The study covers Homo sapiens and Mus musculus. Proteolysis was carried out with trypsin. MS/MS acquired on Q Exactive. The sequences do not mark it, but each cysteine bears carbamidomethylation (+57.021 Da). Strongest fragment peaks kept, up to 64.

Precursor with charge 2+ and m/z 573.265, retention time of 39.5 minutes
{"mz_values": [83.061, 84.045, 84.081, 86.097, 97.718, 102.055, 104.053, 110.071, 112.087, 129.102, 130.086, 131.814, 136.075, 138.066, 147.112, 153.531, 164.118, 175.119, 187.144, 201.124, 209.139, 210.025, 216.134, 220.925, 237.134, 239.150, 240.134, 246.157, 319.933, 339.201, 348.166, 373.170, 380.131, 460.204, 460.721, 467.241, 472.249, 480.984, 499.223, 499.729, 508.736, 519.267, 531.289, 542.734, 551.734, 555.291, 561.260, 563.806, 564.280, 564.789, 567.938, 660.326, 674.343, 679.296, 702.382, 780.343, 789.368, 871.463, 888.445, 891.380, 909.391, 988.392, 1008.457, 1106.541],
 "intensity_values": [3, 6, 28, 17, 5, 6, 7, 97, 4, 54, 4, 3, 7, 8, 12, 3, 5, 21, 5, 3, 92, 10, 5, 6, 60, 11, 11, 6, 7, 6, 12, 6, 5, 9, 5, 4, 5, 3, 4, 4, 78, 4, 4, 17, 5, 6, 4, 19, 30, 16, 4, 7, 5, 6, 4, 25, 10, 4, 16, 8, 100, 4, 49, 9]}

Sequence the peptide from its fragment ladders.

The precursor m/z of 573.265 at charge 2+ translates to a neutral mass of 1144.515 Da.

Start at 19.018 (water plus a proton) and follow the y series from the C-terminus:
y1 175.119: +156.101 = R
y ion 519.267: +344.148 = an open gap
y ion 679.296: +160.029 = C(+57.02)
y ion 780.343: +101.047 = T
y ion 909.391: +129.048 = E
y ion 1008.457: +99.066 = V
Delta mass, final y ion to intact peptide (MH+): 137.07 = H

These steps get as far as HVETC<gap 344.148>R, leaving the gaps open.

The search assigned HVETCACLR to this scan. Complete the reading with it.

344.148 = AC(+57.02)L (calculated 344.152)
The whole peptide comes to 1144.512 Da, against 1144.515 measured.

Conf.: firm
Peak identities:
y1 +R: 175.12
y4 +ACL: 519.27
y5 +C: 679.30
y6 +T: 780.34
y7 +E: 909.39
y8 +V: 1008.46
b2 +HV: 237.13
y7-H2O: 891.38
b3-H2O: 348.17
a2: 209.14
imm(E-H2O): 84.05
imm(L/I): 86.10
imm(E): 102.06
imm(H): 110.07
imm(R-NH3): 112.09